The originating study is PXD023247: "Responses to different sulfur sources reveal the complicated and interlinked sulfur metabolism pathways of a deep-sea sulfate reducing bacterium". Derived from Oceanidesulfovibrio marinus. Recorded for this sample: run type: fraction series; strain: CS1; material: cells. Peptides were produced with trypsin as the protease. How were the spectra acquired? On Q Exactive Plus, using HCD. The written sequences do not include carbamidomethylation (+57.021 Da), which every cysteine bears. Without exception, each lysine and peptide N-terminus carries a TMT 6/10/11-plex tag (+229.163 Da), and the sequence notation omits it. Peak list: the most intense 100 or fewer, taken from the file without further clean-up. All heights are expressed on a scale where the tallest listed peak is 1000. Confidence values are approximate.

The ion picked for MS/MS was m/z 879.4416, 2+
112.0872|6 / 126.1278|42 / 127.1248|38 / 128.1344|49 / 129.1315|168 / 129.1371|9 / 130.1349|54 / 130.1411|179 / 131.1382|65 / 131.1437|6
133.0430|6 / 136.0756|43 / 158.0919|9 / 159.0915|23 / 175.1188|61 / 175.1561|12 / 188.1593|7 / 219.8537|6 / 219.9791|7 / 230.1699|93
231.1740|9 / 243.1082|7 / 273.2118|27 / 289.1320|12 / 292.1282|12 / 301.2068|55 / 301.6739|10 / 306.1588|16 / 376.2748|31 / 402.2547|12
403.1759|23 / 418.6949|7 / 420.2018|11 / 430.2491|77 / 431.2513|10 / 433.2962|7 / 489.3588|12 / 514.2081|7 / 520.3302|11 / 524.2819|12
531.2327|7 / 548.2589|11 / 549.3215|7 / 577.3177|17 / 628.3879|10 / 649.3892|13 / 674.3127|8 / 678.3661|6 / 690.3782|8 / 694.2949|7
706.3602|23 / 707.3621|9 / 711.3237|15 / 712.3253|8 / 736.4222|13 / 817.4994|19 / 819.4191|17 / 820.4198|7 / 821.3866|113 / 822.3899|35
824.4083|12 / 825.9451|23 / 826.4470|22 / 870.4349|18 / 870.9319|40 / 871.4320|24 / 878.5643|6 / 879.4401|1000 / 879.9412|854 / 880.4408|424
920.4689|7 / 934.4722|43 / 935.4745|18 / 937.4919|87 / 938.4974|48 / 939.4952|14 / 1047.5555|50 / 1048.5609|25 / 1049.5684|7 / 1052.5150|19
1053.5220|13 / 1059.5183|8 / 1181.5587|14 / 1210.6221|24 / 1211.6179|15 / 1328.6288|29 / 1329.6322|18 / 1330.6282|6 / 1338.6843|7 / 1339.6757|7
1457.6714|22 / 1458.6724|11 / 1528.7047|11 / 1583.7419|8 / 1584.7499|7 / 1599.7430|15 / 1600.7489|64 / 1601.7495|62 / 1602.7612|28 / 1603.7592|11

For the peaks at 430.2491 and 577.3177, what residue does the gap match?
A difference of 147.0686 is observed; it matches phenylalanine (F), residue mass 147.0684.

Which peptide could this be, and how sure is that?
AEFEDLLYQNMR
Posterior probability: 99%

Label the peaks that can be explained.
175.1188 y1 +R, 306.1588 y2 +M, 420.2018 y3 +N, 548.2589 y4 +Q, 711.3237 y5 +Y, 824.4083 y6 +L, 937.4919 y7 +L, 1052.5150 y8 +D, 1181.5587 y9 +E, 1328.6288 y10 +F, 1457.6714 y11 +E, 301.2068 b1 +A, 430.2491 b2 +E, 577.3177 b3 +F, 706.3602 b4 +E, 821.3866 b5 +D, 934.4722 b6 +L, 1047.5555 b7 +L, 1210.6221 b8 +Y, 1338.6843 b9 +Q, 158.0919 y1-NH3, 289.1320 y2-NH3, 403.1759 y3-NH3, 531.2327 y4-NH3, 694.2949 y5-NH3, 920.4689 y7-NH3, 273.2118 a1, 402.2547 a2, 549.3215 a3, 678.3661 a4, 870.4349 parent-H2O++, 870.9319 parent-NH3++, 879.4401 parent++, 243.1082 internal QN, 292.1282 internal YQ, 112.0872 R-NH3 immonium, 136.0756 Y immonium, 230.1699 tag ion, 126.1278 reporter, 127.1248 reporter, 128.1344 reporter, 129.1315 reporter, 129.1371 reporter, 130.1349 reporter, 130.1411 reporter, 131.1382 reporter, 131.1437 reporter, 231.1740 tag ion 13C, 431.2513 b2 13C, 707.3621 b4 13C, 712.3253 y5 13C, 822.3899 b5 13C, 871.4320 parent-NH3++ 13C, 879.9412 parent++ 13C, 880.4408 parent++ 13C2, 935.4745 b6 13C, 938.4974 y7 13C, 939.4952 y7 13C2, 1048.5609 b7 13C, 1049.5684 b7 13C2, 1053.5220 y8 13C, 1211.6179 b8 13C, 1329.6322 y10 13C, 1330.6282 y10 13C2, 1458.6724 y11 13C

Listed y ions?
y1, y2, y3, y4, y5, y6, y7, y8, y9, y10 and y11.